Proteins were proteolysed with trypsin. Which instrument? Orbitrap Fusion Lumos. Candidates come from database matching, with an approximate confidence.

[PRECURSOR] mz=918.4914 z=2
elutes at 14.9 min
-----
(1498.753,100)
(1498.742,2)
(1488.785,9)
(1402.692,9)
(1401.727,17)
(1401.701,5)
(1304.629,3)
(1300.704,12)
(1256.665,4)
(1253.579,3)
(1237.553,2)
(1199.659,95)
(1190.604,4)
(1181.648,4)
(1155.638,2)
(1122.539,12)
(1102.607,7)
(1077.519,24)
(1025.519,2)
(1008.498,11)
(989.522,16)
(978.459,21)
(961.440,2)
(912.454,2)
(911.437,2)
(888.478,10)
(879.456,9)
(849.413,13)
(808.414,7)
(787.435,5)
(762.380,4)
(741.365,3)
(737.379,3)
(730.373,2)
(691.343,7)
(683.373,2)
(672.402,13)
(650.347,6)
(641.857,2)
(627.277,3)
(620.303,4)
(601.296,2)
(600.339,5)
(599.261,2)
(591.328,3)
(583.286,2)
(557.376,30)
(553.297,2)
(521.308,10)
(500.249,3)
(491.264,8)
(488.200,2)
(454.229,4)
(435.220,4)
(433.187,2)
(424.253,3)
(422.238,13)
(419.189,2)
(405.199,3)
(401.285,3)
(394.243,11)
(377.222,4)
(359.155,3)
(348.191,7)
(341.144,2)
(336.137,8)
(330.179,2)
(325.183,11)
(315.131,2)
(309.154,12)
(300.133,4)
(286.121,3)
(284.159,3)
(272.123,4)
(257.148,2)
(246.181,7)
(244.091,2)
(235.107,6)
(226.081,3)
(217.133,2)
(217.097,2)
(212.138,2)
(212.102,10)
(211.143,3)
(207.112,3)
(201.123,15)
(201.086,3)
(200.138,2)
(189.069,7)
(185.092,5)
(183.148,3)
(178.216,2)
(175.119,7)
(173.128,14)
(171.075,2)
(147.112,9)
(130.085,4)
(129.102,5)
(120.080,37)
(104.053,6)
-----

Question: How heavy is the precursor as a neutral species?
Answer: M = (m/z − 1.00728) × 2 = 1834.968 Da.

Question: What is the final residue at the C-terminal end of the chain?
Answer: Arginine, R.

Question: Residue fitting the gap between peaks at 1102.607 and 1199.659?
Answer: Gap of 97.052 observed, consistent with residue mass 97.053 for proline (P).

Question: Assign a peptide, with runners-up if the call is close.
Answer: SLFSTTPLTTDDGVLLR 99%

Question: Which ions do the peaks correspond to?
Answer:
ion	m/z
immonium F	120.080
a2	173.128
y1	175.119
b2	201.123
internal DGV	272.123
b3-H2O	330.179
b3	348.191
y3	401.285
b4	435.220
y5	557.376
y11-H2O²⁺	591.328
y11²⁺	600.339
y12-H2O²⁺	641.857
y6	672.402
y7	787.435
y8	888.478
y9	989.522
y10	1102.607
y11-H2O	1181.648
y11	1199.659
y12	1300.704
y14	1488.785